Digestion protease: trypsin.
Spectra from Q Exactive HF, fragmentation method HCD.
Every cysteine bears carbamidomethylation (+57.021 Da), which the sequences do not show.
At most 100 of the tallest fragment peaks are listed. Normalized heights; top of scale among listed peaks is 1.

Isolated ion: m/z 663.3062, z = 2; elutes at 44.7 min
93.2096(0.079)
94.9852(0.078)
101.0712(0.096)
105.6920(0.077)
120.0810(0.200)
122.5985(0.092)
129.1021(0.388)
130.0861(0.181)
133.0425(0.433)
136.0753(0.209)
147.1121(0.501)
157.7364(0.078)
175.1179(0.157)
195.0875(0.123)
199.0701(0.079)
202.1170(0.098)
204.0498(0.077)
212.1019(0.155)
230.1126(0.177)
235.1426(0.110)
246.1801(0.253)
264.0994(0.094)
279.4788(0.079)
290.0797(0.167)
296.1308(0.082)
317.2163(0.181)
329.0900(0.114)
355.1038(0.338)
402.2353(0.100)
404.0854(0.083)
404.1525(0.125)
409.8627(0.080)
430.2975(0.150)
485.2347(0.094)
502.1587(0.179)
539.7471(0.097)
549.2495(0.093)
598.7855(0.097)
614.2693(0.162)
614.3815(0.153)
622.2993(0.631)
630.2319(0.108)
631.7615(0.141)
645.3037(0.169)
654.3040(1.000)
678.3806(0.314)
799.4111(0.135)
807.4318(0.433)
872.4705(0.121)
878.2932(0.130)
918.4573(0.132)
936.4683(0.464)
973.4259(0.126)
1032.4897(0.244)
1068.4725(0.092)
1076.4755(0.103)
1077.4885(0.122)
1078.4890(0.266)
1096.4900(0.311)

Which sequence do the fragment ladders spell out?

Precursor m/z 663.3062, charge 2+, neutral mass 1324.598 Da.

Here is the y series, read from the C-terminus and starting from water plus a proton (19.018):
y1 147.1121: +128.0943 = K
y2 246.1801: +99.0680 = V
y3 317.2163: +71.0362 = A
y4 430.2975: +113.0812 = L/I
y6 678.3806: +248.0831 = a gap that may be M(+15.99) + T (this step gives no order)
y7 807.4318: +129.0512 = E
y8 936.4683: +129.0365 = E
y9 1096.4900: +160.0217 = C(+57.02)
Last y ion to whole peptide (MH+): 229.12 = a gap that may be Q + T (this step gives no order)

What the steps support is {229.12}CEE{248.0831}LAVK; they leave the rest open. I and L are not distinguished.

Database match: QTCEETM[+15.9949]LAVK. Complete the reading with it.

229.12 Da is QT, whose residues add up to 229.106.
248.0831 Da is TM[+15.9949], whose residues add up to 248.083.
Whole peptide: calculated 1324.600 Da, measured 1324.598.

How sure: 0.99
Interpreted peaks: 101.0712 -> a1, 129.1021 -> y1-H2O, 130.0861 -> y1-NH3, 133.0425 -> immonium C(cam), 147.1121 -> y1, 202.1170 -> a2, 212.1019 -> b2-H2O, 230.1126 -> b2, 246.1801 -> y2, 290.0797 -> int CE, 317.2163 -> y3, 430.2975 -> y4, 502.1587 -> b4-NH3, 539.7471 -> y9-H2O(2+), 614.3815 -> y6-CH4SO, 654.3040 -> prec-H2O(2+), 678.3806 -> y6, 807.4318 -> y7, 872.4705 -> y8-CH4SO, 878.2932 -> b7-H2O, 918.4573 -> y8-H2O, 936.4683 -> y8, 1078.4890 -> y9-H2O, 1096.4900 -> y9